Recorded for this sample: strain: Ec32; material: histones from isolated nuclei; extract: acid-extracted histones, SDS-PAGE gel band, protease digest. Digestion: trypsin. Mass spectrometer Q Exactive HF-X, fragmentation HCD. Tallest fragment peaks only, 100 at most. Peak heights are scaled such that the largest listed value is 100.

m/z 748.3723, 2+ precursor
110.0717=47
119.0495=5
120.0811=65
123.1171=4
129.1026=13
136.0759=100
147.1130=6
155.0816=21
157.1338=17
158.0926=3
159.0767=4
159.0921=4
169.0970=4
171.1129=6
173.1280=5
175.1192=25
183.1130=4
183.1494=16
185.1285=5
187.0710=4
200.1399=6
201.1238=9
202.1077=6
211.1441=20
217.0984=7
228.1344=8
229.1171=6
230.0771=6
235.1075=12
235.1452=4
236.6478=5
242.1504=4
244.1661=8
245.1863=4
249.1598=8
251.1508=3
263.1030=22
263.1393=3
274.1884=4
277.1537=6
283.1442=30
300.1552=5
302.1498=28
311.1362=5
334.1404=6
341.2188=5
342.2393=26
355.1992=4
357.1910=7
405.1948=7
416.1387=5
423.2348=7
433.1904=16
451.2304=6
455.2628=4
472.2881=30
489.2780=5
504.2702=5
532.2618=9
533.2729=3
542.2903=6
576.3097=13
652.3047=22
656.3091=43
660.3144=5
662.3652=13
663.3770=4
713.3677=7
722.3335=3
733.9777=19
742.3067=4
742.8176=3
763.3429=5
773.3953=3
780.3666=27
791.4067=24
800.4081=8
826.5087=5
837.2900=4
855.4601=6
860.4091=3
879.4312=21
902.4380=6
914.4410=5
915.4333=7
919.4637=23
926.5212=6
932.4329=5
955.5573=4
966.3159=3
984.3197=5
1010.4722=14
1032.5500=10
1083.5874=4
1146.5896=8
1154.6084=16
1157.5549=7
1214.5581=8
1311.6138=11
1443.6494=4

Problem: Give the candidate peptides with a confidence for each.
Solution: AIPGFMVQGGDFTR
Reliability: 99%

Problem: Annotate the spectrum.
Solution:
mz,ion
120.08,immonium F
656.31,y12++
302.15,int(PGF)
780.37,y7+
175.12,y1+
652.30,y6+
879.43,y8+
157.13,a2+
433.19,int(PGFM)
1010.47,y9+
1311.61,y12+
532.26,int(PGFMV)
1214.56,y11+
423.23,y3+
230.08,int(GGD)
763.34,y7-NH3+
185.13,b2+
660.31,int(PGFMVQ)
158.09,y1-NH3+

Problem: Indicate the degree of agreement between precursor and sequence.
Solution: The calculated m/z equals 748.3717; accordingly, the error equals +0.7 ppm.